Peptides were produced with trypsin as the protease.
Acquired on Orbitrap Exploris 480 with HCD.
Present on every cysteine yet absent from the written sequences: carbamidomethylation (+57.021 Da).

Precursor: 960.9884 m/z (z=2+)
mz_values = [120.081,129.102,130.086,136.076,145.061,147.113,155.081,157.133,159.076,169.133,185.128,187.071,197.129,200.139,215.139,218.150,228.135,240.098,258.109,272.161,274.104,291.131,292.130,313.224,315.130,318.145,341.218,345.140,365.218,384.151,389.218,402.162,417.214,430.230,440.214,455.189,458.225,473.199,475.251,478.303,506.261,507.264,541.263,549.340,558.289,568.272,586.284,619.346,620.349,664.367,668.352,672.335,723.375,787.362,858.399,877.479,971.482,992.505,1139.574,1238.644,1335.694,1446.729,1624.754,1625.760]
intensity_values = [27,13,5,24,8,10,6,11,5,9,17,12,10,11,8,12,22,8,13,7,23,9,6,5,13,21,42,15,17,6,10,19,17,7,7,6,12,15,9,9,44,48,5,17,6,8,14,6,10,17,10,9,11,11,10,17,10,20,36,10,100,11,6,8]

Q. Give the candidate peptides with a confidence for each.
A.
* IASGEQPVFDNVDALFAK | near certain, 99%

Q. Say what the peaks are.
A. 147.113 [y(1)], 218.150 [y(2)], 365.218 [y(3)], 478.303 [y(4)], 549.340 [y(5)], 664.367 [y(6)], 877.479 [y(8)], 992.505 [y(9)], 1139.574 [y(10)], 1238.644 [y(11)], 1335.694 [y(12)], 668.352 [y(12)++], 185.128 [b(2)], 272.161 [b(3)], 458.225 [b(5)], 586.284 [b(6)], 129.102 [y(1)-H2O], 130.086 [y(1)-NH3], 200.139 [y(2)-H2O], 1446.729 [y(13)-NH3], 723.375 [y(13)-H2O++], 440.214 [b(5)-H2O], 568.272 [b(6)-H2O], 157.133 [a(2)], 430.230 [a(5)], 558.289 [a(6)], 145.061 [internal SG], 159.076 [internal AS], 169.133 [internal PV-CO], 187.071 [internal GE], 197.129 [internal PV], 240.098 [internal EQ-H2O], 258.109 [internal EQ], 274.104 [internal SGE], 315.130 [internal GEQ], 345.140 [internal ASGE], 402.162 [internal SGEQ], 672.335 [internal PVFDNV], 120.081 [immonium F]

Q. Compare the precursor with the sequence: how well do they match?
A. Theory gives m/z 960.9887; the error is then -0.3 ppm.

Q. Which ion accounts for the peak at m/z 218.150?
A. mz=218.150; ion=y(2); description=the last 2 residues (AK), charge 1+